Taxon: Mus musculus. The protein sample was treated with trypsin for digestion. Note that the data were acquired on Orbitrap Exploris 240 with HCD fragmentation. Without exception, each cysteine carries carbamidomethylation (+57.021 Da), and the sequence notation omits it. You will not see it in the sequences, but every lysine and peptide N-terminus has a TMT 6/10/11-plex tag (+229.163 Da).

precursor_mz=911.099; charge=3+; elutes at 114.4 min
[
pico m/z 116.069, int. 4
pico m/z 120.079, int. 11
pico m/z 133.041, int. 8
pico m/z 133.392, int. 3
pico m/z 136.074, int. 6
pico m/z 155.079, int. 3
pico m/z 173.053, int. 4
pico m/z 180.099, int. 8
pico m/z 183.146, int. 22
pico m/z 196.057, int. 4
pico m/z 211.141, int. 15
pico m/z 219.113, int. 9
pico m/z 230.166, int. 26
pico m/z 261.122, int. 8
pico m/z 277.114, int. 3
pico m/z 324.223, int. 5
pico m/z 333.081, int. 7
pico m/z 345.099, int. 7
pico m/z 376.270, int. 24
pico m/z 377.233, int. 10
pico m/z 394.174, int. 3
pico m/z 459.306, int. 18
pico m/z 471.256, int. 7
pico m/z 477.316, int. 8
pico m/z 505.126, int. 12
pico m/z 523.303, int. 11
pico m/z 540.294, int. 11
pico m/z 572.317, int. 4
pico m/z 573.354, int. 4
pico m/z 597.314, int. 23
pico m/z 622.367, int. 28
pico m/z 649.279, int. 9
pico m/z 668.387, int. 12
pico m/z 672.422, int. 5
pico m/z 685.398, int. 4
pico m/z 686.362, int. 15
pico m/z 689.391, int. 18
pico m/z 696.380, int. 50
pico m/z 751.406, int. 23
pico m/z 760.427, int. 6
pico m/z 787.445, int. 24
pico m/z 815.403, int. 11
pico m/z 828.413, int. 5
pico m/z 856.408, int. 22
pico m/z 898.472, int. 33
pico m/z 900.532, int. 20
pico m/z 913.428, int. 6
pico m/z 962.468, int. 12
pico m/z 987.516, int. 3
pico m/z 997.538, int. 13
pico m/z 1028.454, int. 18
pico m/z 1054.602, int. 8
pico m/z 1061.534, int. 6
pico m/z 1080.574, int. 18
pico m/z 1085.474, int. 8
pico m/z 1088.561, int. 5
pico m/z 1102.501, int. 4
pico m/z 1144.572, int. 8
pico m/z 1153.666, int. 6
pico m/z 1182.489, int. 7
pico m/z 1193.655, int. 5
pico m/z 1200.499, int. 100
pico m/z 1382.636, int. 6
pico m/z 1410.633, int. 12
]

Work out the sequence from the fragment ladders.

The 3+ precursor ion, m/z 911.099, has neutral mass 2730.275 Da.

y series | from C-terminus | start H2O + H+ (19.018):
y1 376.270: +357.252 = K(+229.16)
y2 523.303: +147.033 = M(+15.99)
y3 686.362: +163.059 = Y
y4 815.403: +129.041 = E
y5 962.468: +147.065 = F
y6 1061.534: +99.066 = V
Subtract the last y ion from the whole peptide (MH+): 1669.75 = unidentified residues

b-ion series, N-terminus onward, starting at 1.007 (a proton):
b1 377.233: +376.226 = F with the terminal +229.16
b2 540.294: +163.061 = Y
b3 597.314: +57.020 = G
b4 696.380: +99.066 = V
b5 856.408: +160.028 = C(+57.02)
b6 913.428: +57.020 = G
b7 1028.454: +115.026 = D
b8 1085.474: +57.020 = G
b9 1200.499: +115.025 = D
b11 1410.633: +210.134 = tentatively L/I + P, order unknown

Across the two ladders, b 1410.633 to the complement of y 1061.534: 260.12 = tentatively L/I + M(+15.99), or P + Y, order unknown

Putting the steps together: FYGVCGDGD[gap 210.134][gap 260.12]VFEYM[+15.9949]K. This is not a full sequence.

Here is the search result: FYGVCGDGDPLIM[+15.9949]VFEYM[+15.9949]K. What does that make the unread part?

210.134 Da is PL, whose residues add up to 210.137.
260.12 Da is IM[+15.9949], whose residues add up to 260.119.
Its calculated mass is 2730.315 Da, and the precursor gives 2730.275.

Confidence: 0.99
Interpreted peaks: b9 at 1200.499, b4 at 696.380, y5-CH4SO at 898.472, y3-CH4SO at 622.367, whole tag at 230.166, y1 at 376.270, b3 at 597.314, y4-CH4SO at 751.406, internal PL-CO at 183.146, b5 at 856.408, y2-CH4SO at 459.306, b7 at 1028.454, internal PL at 211.141, y3 at 686.362, y6-CH4SO at 997.538, a4 at 668.387, b11 at 1410.633, y5 at 962.468, b2 at 540.294, imm. F at 120.079, y4 at 815.403, y2 at 523.303, b1 at 377.233, internal IM[+15.9949] at 261.122, y7-CH4SO at 1144.572, imm. C(cam) at 133.041, b8 at 1085.474, internal GDGD at 345.099, internal CGD at 333.081, b9-H2O at 1182.489, internal PLIM[+15.9949] at 471.256, a11 at 1382.636, y6 at 1061.534, b6 at 913.428, imm. Y at 136.074, internal PLI at 324.223, a5 at 828.413, internal GD at 173.053, internal FE at 277.114, internal M[+15.9949]VF at 394.174